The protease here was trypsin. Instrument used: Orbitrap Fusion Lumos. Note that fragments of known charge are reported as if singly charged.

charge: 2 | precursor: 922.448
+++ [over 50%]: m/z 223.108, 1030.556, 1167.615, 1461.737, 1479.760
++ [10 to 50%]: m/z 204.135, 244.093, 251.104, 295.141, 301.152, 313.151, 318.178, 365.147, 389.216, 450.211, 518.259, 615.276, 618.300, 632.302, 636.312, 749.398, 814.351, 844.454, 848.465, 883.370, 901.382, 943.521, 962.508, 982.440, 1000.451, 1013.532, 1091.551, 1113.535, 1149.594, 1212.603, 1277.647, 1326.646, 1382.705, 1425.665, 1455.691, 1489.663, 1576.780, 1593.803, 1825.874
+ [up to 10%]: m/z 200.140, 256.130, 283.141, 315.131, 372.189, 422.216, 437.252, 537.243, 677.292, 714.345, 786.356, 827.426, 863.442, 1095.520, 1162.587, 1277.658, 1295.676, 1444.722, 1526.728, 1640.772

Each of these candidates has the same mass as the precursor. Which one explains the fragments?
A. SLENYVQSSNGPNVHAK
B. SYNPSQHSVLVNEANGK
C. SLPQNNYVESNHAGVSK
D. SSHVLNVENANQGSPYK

Candidate B.

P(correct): 99%
Identified fragments:
m/z 204.135: y2
m/z 223.108: a2
m/z 244.093: internal-NE
m/z 251.104: b2
m/z 295.141: internal-PSQ-18
m/z 301.152: y3-17
m/z 313.151: internal-PSQ
m/z 315.131: internal-NEA
m/z 318.178: y3
m/z 365.147: b3
m/z 372.189: y4-17
m/z 389.216: y4
m/z 437.252: internal-HSVL
m/z 450.211: internal-PSQH
m/z 518.259: y5
m/z 537.243: internal-PSQHS
m/z 615.276: y6-17
m/z 632.302: y6
m/z 636.312: internal-PSQHSV
m/z 677.292: b6
m/z 714.345: y7-17
m/z 786.356: a7
m/z 814.351: b7
m/z 827.426: y8-17
m/z 844.454: y8
m/z 883.370: b8-18
m/z 901.382: b8
m/z 943.521: y9
m/z 982.440: b9-18
m/z 1000.451: b9
m/z 1013.532: y10-17
m/z 1030.556: y10
m/z 1095.520: b10-18
m/z 1113.535: b10
m/z 1167.615: y11
m/z 1212.603: b11
m/z 1277.658: y12-18
m/z 1295.676: y12
m/z 1326.646: b12
m/z 1382.705: y13
m/z 1455.691: b13
m/z 1461.737: y14-18
m/z 1479.760: y14
m/z 1526.728: b14
m/z 1576.780: y15-17
m/z 1593.803: y15
m/z 1640.772: b15